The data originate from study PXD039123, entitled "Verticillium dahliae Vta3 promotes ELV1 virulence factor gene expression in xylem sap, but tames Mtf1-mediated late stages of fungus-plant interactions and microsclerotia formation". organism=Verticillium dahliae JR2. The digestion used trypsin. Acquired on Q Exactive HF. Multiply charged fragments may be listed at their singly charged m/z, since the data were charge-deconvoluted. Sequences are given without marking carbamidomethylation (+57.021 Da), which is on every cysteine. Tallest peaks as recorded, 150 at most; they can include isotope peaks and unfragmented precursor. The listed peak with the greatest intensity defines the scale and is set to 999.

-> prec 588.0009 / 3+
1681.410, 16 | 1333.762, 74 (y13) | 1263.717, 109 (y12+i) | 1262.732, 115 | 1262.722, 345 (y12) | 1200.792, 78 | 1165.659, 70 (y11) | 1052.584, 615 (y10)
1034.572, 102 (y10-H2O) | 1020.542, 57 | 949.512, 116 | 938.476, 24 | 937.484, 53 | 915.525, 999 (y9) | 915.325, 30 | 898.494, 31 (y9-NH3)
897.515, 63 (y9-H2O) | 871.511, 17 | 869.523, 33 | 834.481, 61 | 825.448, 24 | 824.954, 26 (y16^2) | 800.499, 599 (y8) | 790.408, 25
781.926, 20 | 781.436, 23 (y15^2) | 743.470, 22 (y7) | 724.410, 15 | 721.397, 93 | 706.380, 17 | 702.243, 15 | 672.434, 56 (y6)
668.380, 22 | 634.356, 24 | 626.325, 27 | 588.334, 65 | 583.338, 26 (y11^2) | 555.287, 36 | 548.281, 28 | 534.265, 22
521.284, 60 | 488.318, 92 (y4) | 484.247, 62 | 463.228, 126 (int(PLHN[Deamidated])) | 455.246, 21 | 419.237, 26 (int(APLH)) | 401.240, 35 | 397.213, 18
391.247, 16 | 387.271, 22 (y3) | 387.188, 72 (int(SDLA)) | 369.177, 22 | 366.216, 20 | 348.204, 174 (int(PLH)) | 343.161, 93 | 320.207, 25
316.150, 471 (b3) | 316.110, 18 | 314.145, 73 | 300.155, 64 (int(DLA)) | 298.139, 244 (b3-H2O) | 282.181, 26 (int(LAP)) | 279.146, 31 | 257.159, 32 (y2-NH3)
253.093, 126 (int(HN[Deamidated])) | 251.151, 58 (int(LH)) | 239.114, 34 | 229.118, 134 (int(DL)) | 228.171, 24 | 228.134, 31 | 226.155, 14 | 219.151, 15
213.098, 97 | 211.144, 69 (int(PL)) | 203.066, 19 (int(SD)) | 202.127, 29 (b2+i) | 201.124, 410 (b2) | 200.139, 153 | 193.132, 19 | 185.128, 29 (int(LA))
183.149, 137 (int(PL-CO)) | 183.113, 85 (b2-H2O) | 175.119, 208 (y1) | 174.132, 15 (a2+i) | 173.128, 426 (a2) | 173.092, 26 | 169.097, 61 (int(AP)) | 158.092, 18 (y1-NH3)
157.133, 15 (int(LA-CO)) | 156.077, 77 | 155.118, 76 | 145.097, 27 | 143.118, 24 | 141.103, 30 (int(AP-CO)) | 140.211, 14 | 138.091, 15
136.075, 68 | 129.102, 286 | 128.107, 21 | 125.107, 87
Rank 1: LSDLAPLHN[Deamidated]GAALTIVR
ID confidence: confident
Not ruled out: none found
Modifications: deamidation on N9
Chemical formula: C78H132N22O24
Calculated mass: 1760.9785 Da
Matched intensity: 71%
Bond coverage: 14 of 16
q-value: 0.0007
Neutral mass: 1760.981 Da